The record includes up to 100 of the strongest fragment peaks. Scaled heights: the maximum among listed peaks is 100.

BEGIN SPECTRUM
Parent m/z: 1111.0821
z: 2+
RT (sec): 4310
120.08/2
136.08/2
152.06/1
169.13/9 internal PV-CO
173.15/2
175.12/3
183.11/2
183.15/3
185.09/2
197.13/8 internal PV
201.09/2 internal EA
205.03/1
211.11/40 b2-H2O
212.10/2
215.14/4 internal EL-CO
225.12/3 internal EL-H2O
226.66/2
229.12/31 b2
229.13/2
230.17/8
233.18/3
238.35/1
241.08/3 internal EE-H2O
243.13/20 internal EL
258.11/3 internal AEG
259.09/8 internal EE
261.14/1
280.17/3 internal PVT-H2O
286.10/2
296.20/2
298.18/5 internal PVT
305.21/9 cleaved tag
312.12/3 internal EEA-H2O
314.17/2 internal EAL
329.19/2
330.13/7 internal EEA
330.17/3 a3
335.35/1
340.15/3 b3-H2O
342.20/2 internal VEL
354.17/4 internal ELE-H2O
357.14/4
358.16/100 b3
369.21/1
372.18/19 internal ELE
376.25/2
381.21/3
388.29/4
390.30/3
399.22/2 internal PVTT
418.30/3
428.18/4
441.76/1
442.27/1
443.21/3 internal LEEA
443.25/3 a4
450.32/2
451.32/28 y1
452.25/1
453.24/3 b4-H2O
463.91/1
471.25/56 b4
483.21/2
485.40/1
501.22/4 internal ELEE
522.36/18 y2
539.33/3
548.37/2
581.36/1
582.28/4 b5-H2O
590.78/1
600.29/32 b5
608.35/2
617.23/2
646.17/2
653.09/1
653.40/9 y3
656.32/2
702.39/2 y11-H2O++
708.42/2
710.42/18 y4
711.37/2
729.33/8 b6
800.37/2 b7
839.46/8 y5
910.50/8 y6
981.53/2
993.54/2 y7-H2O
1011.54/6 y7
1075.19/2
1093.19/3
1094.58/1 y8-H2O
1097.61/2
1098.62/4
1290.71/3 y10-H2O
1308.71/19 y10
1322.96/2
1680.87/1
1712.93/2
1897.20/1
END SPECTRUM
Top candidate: [Acetyl]-SVELEEALPVTTAEGMAK[TMTpro]
Match probability: 0.99
PTMs: acetylation on the N-terminus and a TMTpro tag on K18 | Formula: C90[13C]7H162N20[15N]2O34S | Explained intensity: 82% | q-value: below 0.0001 | Source protein: Histone H1.10 (H1-10, Q92522) | Measured neutral mass: 2220.150 Da | Order taken from the database: S1-V2, P9-T11

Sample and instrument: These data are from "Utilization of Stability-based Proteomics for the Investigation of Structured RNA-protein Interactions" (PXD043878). Taxonomy: Homo sapiens. Conditions of this sample: strain: LNCaP; material: nuclear lysate. For digestion, trypsin was used. Run on Orbitrap Exploris 480, fragmented with HCD.